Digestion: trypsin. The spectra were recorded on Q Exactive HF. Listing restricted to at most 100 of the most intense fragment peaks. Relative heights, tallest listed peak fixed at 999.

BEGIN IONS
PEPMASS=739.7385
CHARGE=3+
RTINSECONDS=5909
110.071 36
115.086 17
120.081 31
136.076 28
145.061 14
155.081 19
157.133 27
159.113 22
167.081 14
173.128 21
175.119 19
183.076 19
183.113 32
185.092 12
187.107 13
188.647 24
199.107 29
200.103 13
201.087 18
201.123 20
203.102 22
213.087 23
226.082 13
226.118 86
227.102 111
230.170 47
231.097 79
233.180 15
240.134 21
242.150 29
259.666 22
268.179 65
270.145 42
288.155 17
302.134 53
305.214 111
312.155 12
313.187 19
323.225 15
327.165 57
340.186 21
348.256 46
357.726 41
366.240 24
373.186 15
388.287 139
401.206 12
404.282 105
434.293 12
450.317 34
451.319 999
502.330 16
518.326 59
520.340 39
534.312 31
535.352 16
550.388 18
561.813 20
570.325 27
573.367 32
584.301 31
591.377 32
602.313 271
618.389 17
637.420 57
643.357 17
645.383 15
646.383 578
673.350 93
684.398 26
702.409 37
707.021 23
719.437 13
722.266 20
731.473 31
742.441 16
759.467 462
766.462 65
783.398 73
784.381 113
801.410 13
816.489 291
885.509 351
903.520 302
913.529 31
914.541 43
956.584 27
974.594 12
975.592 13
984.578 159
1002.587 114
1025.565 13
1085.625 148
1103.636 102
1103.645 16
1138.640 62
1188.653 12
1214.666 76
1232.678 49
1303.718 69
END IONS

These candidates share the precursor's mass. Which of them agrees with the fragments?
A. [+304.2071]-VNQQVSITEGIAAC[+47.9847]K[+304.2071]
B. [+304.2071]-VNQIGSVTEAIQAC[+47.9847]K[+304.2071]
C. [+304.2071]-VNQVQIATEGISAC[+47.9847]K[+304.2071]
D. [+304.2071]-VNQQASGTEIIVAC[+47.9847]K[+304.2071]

B fits best. Matches among the b and y ions: 7 for A, 15 for B, 6 for C and 8 for D.

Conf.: 0.90
Fragment ions: 145.061 is internal-GS; 159.113 is internal-SV-28; 173.128 is internal-VT-28; 183.076 is internal-EA-18; 183.113 is internal-VT-18; 187.107 is internal-SV; 200.103 is internal-QA; 201.087 is internal-EA; 201.123 is internal-VT; 203.102 is internal-TE-28; 213.087 is internal-TE-18; 231.097 is internal-TE; 242.150 is internal-QI; 270.145 is internal-SVT-18; 288.155 is internal-SVT; 302.134 is internal-TEA; 305.214 is intact tag; 313.187 is internal-AIQ; 401.206 is y4^2+; 404.282 is b1; 434.293 is y1-17; 451.319 is y1; 518.326 is b2; 584.301 is y2-18; 602.313 is y2; 618.389 is a3; 646.383 is b3; 673.350 is y3; 731.473 is a4; 742.441 is b4-17; 759.467 is b4; 783.398 is y4-18; 784.381 is y4-17; 801.410 is y4; 816.489 is b5; 885.509 is b6-18; 903.520 is b6; 974.594 is a7; 975.592 is a7 13C; 984.578 is b7-18; 1002.587 is b7; 1085.625 is b8-18; 1103.636 is b8; 1214.666 is b9-18; 1232.678 is b9; 1303.718 is b10